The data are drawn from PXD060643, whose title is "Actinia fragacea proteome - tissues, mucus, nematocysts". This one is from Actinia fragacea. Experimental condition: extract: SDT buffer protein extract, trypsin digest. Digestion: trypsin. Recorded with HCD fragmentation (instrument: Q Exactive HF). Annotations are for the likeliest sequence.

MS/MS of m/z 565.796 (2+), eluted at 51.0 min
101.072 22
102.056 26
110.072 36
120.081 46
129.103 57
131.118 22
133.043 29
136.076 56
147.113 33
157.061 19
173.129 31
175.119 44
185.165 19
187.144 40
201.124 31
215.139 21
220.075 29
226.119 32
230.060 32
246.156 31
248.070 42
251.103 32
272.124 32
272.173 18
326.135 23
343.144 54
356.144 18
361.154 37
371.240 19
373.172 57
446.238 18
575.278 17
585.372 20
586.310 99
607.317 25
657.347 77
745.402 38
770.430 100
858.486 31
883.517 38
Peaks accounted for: 175.119 y1, 246.156 y2, 586.310 y5, 657.347 y6, 770.430 y7, 883.517 y8, 248.070 b2, 361.154 b3, 230.060 b2-H2O, 343.144 b3-H2O, 133.043 a1, 220.075 a2, 173.129 int SI-CO, 201.124 int SI
Peptide call: C(+57.02)SILAPWGAR (prob. 0.99)
PTMs: carbamidomethylation on C1; Formula: C50H79N15O13S; Calculated mass: 1129.5702 Da; Intensity explained: 46%; Bonds covered: 6 of 9; Protein: Cytochrome P450 20A1-like (LOC116307122, A0A6P8J5B6); Residues: 349-358; Precursor neutral mass: 1129.577 Da